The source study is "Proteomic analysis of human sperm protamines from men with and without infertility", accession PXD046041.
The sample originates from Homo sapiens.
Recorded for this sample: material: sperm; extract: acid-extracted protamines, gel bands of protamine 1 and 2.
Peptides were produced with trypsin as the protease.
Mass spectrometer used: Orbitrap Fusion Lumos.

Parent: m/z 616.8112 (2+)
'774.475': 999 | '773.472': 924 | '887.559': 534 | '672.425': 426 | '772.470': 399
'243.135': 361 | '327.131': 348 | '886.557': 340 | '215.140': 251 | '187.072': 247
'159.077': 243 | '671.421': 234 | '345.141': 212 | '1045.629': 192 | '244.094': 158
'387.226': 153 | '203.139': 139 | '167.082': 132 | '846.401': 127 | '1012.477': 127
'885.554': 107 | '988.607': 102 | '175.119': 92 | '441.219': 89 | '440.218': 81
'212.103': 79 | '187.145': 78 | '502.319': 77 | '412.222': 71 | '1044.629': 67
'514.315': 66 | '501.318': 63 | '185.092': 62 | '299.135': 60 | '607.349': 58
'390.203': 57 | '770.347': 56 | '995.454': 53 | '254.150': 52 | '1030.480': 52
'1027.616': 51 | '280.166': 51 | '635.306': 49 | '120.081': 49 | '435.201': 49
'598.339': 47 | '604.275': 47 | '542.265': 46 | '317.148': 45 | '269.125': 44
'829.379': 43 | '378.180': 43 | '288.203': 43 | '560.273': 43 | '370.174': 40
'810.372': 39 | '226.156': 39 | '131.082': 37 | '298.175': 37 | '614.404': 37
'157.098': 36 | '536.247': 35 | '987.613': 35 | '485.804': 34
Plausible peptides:
* LEFSTGPNPSIA, probability 75%
Precursor neutral mass: 1231.608 Da
Peak identities:
- 120.081: immonium F
- 203.139: y2
- 215.140: a2
- 243.135: b2
- 387.226: y4
- 390.203: b3
- 560.273: b5-H2O
- 635.306: b6
- 829.379: b8-NH3
- 846.401: b8
- 1012.477: b10-H2O
- 1030.480: b10